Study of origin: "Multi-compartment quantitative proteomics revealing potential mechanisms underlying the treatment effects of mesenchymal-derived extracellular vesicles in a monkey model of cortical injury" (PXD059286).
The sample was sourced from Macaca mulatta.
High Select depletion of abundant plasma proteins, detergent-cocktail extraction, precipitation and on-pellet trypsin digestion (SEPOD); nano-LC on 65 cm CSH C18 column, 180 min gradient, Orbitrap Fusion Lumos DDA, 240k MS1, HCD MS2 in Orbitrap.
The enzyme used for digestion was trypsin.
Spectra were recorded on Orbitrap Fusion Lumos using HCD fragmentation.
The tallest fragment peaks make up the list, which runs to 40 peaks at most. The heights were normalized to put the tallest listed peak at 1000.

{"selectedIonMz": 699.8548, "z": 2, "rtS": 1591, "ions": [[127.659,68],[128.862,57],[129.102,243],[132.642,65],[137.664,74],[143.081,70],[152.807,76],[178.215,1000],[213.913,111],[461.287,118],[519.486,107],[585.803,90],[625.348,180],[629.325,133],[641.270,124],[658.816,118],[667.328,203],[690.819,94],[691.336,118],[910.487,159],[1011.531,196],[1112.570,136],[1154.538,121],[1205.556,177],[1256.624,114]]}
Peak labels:
y3 +KWK: 461.29
y8: 1011.53
y9 +T: 1112.57
y11 +SG: 1256.62
b2 +AA: 143.08
y1-H2O: 129.10
parent-NH3(2+): 691.34
Proposed sequence: AASGTTGTYQKWK (confidence 90%)
Monoisotopic mass: 1397.6939 Da | Intensity explained: 25% | Backbone bonds with an ion: 4 of 12 | Order not shown by the fragments: S3-G4, T6-Q10, K11-K13